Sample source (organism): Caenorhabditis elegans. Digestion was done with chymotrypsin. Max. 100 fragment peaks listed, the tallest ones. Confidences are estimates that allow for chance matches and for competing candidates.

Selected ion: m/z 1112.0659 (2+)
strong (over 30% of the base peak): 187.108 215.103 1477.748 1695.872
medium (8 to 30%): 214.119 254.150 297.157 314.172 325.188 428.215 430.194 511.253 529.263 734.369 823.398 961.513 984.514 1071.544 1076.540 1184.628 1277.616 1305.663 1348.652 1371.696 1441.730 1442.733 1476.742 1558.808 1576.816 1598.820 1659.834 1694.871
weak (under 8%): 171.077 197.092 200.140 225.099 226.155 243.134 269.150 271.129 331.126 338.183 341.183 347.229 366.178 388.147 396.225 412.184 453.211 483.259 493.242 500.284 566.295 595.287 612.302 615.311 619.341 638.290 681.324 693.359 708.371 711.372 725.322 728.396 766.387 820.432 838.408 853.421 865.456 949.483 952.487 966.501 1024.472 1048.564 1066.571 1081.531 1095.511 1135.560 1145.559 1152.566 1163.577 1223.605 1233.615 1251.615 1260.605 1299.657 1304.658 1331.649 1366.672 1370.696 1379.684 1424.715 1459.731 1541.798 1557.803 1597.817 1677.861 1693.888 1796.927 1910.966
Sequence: DVVNTPGVAADLSHIDSNAKVT
Reliability: near certain
PTMs: none
Elemental formula: C94H155N27O35
Theoretical neutral mass: 2222.1179 Da
Mass error: -0.3 ppm
Backbone bonds with an ion: 14 of 21
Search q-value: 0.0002
Source protein: Malate dehydrogenase, mitochondrial (mdh-2, O02640)
Residues: 61-82
Species: Caenorhabditis elegans
Precursor neutral mass: 2222.117 Da
Residues whose order the peaks leave open: D1-V2, G7-V8, H14-I15, S17-A19, K20-T22
Fragment matches: 347.23 (y3), 619.34 (y6), 734.37 (y7), 984.51 (y9), 1071.54 (y10), 1184.63 (y11), 1299.66 (y12), 1370.70 (y13), 1441.73 (y14), 1597.82 (y16), 1694.87 (y17), 215.10 (b2), 314.17 (b3), 428.22 (b4), 529.26 (b5), 966.50 (y9-H2O), 1424.72 (y14-NH3), 1677.86 (y17-NH3), 197.09 (b2-H2O), 511.25 (b5-H2O), 1135.56 (b12-NH3), 187.11 (a2), 254.15 (PGV internal), 325.19 (PGVA internal), 338.18 (LSH internal), 366.18 (HID internal), 388.15 (DSNA internal), 396.23 (PGVAA internal), 430.19 (IDSN internal), 453.21 (DLSH internal)